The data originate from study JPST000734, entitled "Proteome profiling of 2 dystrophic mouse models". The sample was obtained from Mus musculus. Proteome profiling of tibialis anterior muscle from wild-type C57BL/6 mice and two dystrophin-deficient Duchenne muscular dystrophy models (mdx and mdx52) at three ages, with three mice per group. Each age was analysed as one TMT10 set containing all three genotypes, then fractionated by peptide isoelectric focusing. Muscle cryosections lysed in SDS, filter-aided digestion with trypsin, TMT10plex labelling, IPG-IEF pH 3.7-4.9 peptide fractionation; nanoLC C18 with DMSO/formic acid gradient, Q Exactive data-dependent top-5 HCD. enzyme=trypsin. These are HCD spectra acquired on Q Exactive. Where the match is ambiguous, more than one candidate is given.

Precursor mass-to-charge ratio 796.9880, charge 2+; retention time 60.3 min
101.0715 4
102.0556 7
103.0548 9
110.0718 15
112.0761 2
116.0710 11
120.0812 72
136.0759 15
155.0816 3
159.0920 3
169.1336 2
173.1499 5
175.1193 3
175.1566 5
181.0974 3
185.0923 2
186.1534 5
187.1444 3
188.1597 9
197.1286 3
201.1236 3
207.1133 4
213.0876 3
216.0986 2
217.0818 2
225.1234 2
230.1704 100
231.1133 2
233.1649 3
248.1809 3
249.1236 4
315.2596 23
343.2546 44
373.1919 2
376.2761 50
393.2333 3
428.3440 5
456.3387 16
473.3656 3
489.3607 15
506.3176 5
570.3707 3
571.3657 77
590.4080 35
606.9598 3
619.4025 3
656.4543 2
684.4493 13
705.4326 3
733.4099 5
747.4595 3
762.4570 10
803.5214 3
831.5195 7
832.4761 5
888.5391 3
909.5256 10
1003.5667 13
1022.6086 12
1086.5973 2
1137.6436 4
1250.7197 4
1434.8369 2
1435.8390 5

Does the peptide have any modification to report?
Yes, as follows: a TMT 6/10/11-plex tag on the N-terminus and a TMT 6/10/11-plex tag on K10.

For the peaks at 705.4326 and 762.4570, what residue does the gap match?
Taking the difference yields 57.0244, in agreement with glycine (G), residue mass 57.0215.

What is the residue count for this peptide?
The peptide is 10 residues long.

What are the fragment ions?
y1 +K(+229.16)	376.2761
y2 +L	489.3607
y3 +T	590.4080
y4 +D	705.4326
y5 +G	762.4570
y6 +F	909.5256
y7 +L	1022.6086
y8 +D	1137.6436
y9 +L	1250.7197
b1 +(+229.16)-L	343.2546
b2 +L	456.3387
b3 +D	571.3657
b4 +L	684.4493
b5 +F	831.5195
b6 +G	888.5391
b7 +D	1003.5667
b8-H2O	1086.5973
a1	315.2596
a2	428.3440
a4	656.4543
a5	803.5214
internal-DT	217.0818
F immonium	120.0812
tag ion	230.1704

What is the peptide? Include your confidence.
(+229.16)-LLDLFGDTLK(+229.16)
Match probability: 0.99

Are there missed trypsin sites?
Zero missed sites.

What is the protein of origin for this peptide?
Pericentrin (Pcnt, P48725), residues 939 to 948.